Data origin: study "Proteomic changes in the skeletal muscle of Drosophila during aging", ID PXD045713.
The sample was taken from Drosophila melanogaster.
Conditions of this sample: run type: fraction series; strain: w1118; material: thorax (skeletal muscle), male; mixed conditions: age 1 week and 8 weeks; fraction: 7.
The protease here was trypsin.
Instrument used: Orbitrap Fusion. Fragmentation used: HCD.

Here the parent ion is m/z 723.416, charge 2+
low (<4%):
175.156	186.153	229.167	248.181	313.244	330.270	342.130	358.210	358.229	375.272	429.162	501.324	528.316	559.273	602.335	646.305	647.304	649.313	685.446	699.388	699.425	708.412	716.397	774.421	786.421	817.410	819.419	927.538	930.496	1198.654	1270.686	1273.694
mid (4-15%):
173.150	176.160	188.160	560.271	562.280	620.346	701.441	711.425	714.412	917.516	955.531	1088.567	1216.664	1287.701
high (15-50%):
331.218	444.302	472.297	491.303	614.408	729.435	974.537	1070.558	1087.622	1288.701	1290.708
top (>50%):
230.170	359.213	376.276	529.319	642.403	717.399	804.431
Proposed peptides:
* [+229.1629]-EIGISPEDK[+229.1629]	confident, 99%
Modified residues: a TMT 6/10/11-plex tag on the N-terminus and a TMT 6/10/11-plex tag on K9; Chemical formula: C58[13C]8H110N12[15N]2O21; Bonds covered: 8 of 8; Protein: Proline dehydrogenase 1, mitochondrial (slgA, Q04499); Taxon: Drosophila melanogaster; Observed mass: 1444.817 Da
Annotated peaks: 230.170 (tag ion) | 331.218 (a1) | 342.130 (int PED) | 359.213 (b1) | 376.276 (y1) | 429.162 (int SPED) | 444.302 (a2) | 472.297 (b2) | 491.303 (y2) | 501.324 (a3) | 529.319 (b3) | 602.335 (y3-H2O) | 614.408 (a4) | 620.346 (y3) | 642.403 (b4) | 699.388 (y4-H2O) | 701.441 (a5) | 711.425 (b5-H2O) | 714.412 (precursor-H2O++) | 717.399 (y4) | 729.435 (b5) | 786.421 (y5-H2O) | 804.431 (y5) | 917.516 (y6) | 927.538 (a7) | 955.531 (b7) | 974.537 (y7) | 1070.558 (b8) | 1087.622 (y8)